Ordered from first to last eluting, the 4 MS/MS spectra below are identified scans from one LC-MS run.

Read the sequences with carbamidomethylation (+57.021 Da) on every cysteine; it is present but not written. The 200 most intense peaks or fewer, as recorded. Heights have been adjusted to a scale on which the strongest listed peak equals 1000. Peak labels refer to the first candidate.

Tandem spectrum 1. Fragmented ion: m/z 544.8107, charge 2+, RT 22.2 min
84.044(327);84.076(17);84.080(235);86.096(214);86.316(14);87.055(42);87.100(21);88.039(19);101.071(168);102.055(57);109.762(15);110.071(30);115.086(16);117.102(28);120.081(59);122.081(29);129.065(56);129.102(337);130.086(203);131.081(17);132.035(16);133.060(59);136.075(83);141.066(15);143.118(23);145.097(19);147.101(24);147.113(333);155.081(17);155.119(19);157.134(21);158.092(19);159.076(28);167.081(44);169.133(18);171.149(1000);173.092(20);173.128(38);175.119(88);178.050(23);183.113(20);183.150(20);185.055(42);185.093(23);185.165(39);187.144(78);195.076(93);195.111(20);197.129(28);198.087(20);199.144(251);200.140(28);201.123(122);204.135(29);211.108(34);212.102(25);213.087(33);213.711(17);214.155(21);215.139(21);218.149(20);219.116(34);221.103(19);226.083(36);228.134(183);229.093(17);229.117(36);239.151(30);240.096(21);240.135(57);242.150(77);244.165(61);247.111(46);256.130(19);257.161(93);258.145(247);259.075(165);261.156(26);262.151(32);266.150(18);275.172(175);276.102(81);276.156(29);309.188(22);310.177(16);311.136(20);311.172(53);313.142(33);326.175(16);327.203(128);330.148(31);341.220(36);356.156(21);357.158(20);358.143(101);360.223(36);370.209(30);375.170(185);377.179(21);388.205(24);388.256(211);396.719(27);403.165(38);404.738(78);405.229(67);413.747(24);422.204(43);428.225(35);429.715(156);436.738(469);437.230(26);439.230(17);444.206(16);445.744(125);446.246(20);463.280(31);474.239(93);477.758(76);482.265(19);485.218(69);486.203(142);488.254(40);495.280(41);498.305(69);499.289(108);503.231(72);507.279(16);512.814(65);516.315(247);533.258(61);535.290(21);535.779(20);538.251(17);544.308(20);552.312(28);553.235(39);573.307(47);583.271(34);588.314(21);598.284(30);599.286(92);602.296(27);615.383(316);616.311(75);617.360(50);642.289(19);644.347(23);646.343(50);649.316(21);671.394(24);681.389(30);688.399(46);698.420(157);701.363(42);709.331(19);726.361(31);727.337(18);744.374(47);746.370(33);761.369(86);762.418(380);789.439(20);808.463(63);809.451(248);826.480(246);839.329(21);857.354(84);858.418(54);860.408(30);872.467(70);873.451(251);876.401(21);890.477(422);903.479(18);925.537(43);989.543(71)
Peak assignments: Q-NH3 immonium at 84.044, K-NH3 immonium at 84.080, L/I immonium at 86.096, L/I immonium iso1 at 87.100, Q immonium at 101.071, y_1-H2O at 129.102, y_1-NH3 at 130.086, y_1 at 147.113, a_2 at 171.149, b_2 at 199.144, VQ-CO internal at 200.140, QI-CO internal at 214.155, M[Oxidation]V-CO internal at 219.116, VQ internal at 228.134, QI internal at 242.150, M[Oxidation]V internal at 247.111, y_2-H2O at 257.161, y_2-NH3 at 258.145, y_2 at 275.172, QM[Oxidation] internal at 276.102, b_3-NH3 at 310.177, b_3 at 327.203, VQI internal at 341.220, QIQ internal at 370.209, VQM[Oxidation] internal at 375.170, y_3 at 388.256, y_7-NH3²⁺ at 437.230, y_7²⁺ at 445.744, a_4 at 446.246, y_8-CH4SO²⁺ at 463.280, b_4 at 474.239, M[Oxidation]VQI internal at 488.254, y_8²⁺ at 495.280, y_4-H2O at 498.305, y_4-NH3 at 499.289, QM[Oxidation]VQ internal at 503.231, p-CH4SO²⁺ at 512.814, y_4 at 516.315, b_5 at 573.307, y_5 at 615.383, y_6-CH4SO at 698.420, b_6 at 701.363, y_6 at 762.418, y_7-CH4SO at 826.480, y_7-NH3 at 873.451, y_7 at 890.477, y_8 at 989.543
Peptide call: VVQM[Oxidation]VQIQK
Assignment confidence: firm, 99%
Modified residues: oxidation on M4
Mass error: +0.8 ppm
Cleavages seen: 8 of 8

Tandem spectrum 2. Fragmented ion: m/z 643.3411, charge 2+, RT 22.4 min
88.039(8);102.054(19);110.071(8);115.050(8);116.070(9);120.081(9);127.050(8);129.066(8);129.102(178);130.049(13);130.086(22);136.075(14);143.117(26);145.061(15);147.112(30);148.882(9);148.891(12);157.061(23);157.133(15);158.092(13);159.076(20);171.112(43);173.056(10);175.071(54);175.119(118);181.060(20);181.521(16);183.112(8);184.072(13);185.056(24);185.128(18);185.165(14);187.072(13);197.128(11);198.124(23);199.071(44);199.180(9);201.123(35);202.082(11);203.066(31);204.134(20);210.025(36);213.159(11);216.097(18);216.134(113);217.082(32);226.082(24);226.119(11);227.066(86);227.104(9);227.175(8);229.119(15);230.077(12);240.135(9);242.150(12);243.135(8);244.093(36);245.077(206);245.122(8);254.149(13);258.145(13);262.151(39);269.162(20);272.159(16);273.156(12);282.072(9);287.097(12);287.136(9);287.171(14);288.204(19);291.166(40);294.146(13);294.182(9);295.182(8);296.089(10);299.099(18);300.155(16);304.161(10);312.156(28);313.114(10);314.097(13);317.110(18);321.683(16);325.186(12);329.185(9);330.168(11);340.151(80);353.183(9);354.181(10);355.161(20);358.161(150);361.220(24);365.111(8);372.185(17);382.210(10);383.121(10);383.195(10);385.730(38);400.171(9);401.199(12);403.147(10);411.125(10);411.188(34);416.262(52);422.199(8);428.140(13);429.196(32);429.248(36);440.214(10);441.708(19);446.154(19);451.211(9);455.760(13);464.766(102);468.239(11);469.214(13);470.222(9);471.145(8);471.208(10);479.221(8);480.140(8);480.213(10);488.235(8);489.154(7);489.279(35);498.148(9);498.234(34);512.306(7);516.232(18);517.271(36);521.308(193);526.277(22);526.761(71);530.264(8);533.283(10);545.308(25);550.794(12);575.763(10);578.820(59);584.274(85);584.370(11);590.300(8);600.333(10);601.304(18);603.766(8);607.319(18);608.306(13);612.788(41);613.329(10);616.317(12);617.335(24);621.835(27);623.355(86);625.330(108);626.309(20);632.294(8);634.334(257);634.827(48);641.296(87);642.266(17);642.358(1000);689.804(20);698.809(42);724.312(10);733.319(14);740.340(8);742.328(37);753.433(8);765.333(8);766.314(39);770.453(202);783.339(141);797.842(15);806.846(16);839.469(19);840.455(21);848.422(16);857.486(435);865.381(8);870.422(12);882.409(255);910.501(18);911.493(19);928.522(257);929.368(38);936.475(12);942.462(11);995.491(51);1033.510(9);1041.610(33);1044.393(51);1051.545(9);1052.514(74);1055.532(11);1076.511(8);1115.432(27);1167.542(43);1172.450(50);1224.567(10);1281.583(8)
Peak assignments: D immonium at 88.039, a_1 at 102.054, LA-CO internal at 157.133, y_1-NH3 at 158.092, AS internal at 159.076, y_1 at 175.119, LA internal at 185.128, SK-H2O internal at 198.124, DL-CO internal at 201.123, SK internal at 216.134, a_2 at 217.082, b_2-H2O at 227.066, PE internal at 227.104, DL internal at 229.119, QI internal at 242.150, b_2 at 245.077, LAS-H2O internal at 254.149, ASK-H2O internal at 269.162, LAS internal at 272.159, ASK internal at 287.171, y_2 at 288.204, DLA internal at 300.155, y_5²⁺ at 321.683, a_3 at 330.168, b_3-H2O at 340.151, PEQ internal at 355.161, b_3 at 358.161, y_6²⁺ at 385.730, b_4-H2O at 411.188, y_3 at 416.262, b_4 at 429.196, y_7²⁺ at 429.248, y_8-H2O²⁺ at 455.760, y_8²⁺ at 464.766, a_5 at 488.235, y_9-H2O²⁺ at 512.306, b_5 at 516.232, y_9²⁺ at 521.308, y_4 at 545.308, y_10²⁺ at 578.820, y_5-NH3 at 625.330, b_6-H2O at 626.309, p-H2O²⁺ at 634.334, p-NH3²⁺ at 634.827, y_6-NH3 at 753.433, y_6 at 770.453, y_7-H2O at 839.469, y_7-NH3 at 840.455, y_7 at 857.486, b_8 at 870.422, y_8-NH3 at 911.493, y_8 at 928.522, y_9 at 1041.610
Peptide call: EDLASKPEQIR
Assignment confidence: firm, 99%
Modified residues: none
Mass error: +0.2 ppm
Cleavages seen: 10 of 10

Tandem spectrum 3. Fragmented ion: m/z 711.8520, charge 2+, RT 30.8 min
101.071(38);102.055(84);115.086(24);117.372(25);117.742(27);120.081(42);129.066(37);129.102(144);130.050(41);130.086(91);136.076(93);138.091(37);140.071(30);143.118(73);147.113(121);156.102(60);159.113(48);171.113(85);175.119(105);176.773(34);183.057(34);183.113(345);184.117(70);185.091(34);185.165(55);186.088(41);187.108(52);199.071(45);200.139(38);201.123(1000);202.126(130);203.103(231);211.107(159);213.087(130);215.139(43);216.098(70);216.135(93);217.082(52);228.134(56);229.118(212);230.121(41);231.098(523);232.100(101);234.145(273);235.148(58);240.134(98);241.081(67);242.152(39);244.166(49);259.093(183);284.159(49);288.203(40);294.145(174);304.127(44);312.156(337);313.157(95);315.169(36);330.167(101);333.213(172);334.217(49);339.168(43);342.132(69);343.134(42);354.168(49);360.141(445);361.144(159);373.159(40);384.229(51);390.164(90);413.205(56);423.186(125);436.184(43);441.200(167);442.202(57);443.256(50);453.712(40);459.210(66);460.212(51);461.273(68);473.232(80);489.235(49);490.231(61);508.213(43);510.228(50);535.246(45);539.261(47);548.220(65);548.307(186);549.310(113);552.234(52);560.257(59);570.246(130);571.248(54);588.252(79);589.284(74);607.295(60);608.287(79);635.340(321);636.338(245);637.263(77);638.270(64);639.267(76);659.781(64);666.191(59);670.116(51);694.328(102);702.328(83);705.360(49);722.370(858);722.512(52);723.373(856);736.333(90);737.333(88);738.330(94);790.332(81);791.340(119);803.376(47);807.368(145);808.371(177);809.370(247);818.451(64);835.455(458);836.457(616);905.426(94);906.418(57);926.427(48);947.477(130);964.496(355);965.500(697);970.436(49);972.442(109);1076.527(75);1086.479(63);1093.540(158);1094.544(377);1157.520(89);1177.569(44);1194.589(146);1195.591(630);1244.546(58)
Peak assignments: Q immonium at 101.071, a_1 at 102.055, y_1-H2O at 129.102, y_1-NH3 at 130.086, y_1 at 147.113, VS-CO internal at 159.113, VS internal at 187.108, QV-CO internal at 200.139, a_2 at 201.123, a_2 iso1 at 202.126, TE-CO internal at 203.103, b_2-H2O at 211.107, TE-H2O internal at 213.087, SQ internal at 216.098, y_2-H2O at 216.135, QV internal at 228.134, b_2 at 229.118, b_2 iso1 at 230.121, TE internal at 231.098, TE internal iso1 at 232.100, y_2 at 234.145, y_2 iso1 at 235.148, EE-H2O internal at 241.081, EE internal at 259.093, b_3-H2O at 312.156, b_3-H2O iso1 at 313.157, SQV internal at 315.169, b_3 at 330.167, y_3 at 333.213, y_3 iso1 at 334.217, TEE-H2O internal at 342.132, TEE internal at 360.141, TEE internal iso1 at 361.144, SSSQ internal at 390.164, b_4-H2O at 441.200, b_4-H2O iso1 at 442.202, b_4 at 459.210, y_4 at 461.273, y_5 at 548.307, y_5 iso1 at 549.310, a_5 at 560.257, b_5-H2O at 570.246, b_5-H2O iso1 at 571.248, b_5 at 588.252, y_11-NH3²⁺ at 589.284, y_6 at 635.340, y_6 iso1 at 636.338, y_7 at 722.370, y_8 at 835.455, y_9-NH3 at 947.477, y_9 at 964.496, y_10 at 1093.540, y_11-NH3 at 1177.569, y_11 at 1194.589
Peptide call: EVTEELSSSQVSK
Assignment confidence: firm, 99%
Modified residues: none
Mass error: +0.6 ppm
Cleavages seen: 11 of 12

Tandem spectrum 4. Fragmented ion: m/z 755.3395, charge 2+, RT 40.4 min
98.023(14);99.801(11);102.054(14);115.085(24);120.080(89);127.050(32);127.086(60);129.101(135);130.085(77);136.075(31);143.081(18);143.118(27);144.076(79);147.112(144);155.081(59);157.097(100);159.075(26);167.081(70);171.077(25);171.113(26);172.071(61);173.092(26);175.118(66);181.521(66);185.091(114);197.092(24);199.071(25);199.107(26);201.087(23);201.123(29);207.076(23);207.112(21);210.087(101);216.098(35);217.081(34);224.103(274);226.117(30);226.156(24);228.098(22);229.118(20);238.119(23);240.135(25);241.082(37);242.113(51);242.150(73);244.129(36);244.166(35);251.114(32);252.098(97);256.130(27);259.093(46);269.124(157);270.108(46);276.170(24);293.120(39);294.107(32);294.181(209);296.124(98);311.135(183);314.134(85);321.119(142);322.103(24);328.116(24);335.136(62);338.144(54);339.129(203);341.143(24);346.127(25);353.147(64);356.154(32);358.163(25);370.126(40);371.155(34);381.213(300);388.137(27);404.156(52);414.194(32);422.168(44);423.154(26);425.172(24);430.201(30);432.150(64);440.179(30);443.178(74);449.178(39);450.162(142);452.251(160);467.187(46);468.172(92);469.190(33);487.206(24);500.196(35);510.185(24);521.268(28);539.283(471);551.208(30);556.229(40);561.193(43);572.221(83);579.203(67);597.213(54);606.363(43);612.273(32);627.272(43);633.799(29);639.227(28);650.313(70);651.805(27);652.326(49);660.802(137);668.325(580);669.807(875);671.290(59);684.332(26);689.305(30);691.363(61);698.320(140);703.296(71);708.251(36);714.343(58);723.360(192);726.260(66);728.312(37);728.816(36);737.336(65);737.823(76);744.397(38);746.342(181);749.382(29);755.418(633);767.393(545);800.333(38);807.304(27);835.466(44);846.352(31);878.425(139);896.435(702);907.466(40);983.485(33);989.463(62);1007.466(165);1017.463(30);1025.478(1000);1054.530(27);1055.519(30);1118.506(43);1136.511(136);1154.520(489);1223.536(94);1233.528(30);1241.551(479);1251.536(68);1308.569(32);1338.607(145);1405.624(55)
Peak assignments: E immonium at 102.054, F immonium at 120.080, GP-CO internal at 127.086, y_1-H2O at 129.101, y_1-NH3 at 130.085, a_2 at 144.076, y_1 at 147.112, GP internal at 155.081, PS-CO internal at 157.097, SA internal at 159.075, PS-H2O internal at 167.081, b_2 at 172.071, PS internal at 185.091, SE-H2O internal at 199.071, EV-CO internal at 201.123, SE internal at 217.081, GPS-H2O internal at 224.103, EV internal at 229.118, EE-H2O internal at 241.082, GPS internal at 242.113, b_3-H2O at 251.114, b_3-NH3 at 252.098, EE internal at 259.093, b_3 at 269.124, y_2-H2O at 276.170, y_2 at 294.181, PSE-H2O internal at 296.124, PSE internal at 314.134, SEE-H2O internal at 328.116, b_4-H2O at 338.144, b_4-NH3 at 339.129, SEE internal at 346.127, b_4 at 356.154, EEV internal at 358.163, EEE-H2O internal at 370.126, GPSE internal at 371.155, y_3 at 381.213, EEE internal at 388.137, PSEE internal at 443.178, y_4 at 452.251, b_5-H2O at 467.187, b_5-NH3 at 468.172, EEEV internal at 487.206, y_5-H2O at 521.268, y_5 at 539.283, PSEEE internal at 572.221, b_6-NH3 at 597.213, y_11-H2O²⁺ at 612.273, y_6-H2O at 650.313, y_12-H2O²⁺ at 660.802, y_6 at 668.325, y_12²⁺ at 669.807, PSEEEV internal at 671.290, y_13-H2O²⁺ at 689.305, y_13²⁺ at 698.320, b_7-NH3 at 726.260, y_7-H2O at 749.382, y_7 at 767.393, y_8-H2O at 878.425, y_8 at 896.435, y_9-H2O at 1007.466, y_9 at 1025.478, y_10-H2O at 1136.511, y_10 at 1154.520, y_11-H2O at 1223.536, y_11 at 1241.551, y_12 at 1338.607
Peptide call: NGPSEEEVESASFK
Assignment confidence: firm, 99%
Modified residues: none
Mass error: +0.9 ppm
Cleavages seen: 13 of 13

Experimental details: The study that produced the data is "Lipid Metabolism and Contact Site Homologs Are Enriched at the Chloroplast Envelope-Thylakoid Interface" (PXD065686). Species: Lathyrus oleraceus. Recorded for this sample: material: chloroplast membrane fraction; extract: sucrose gradient membrane fraction, in-gel tryptic digest. Enzyme: trypsin. Spectra from Orbitrap Eclipse.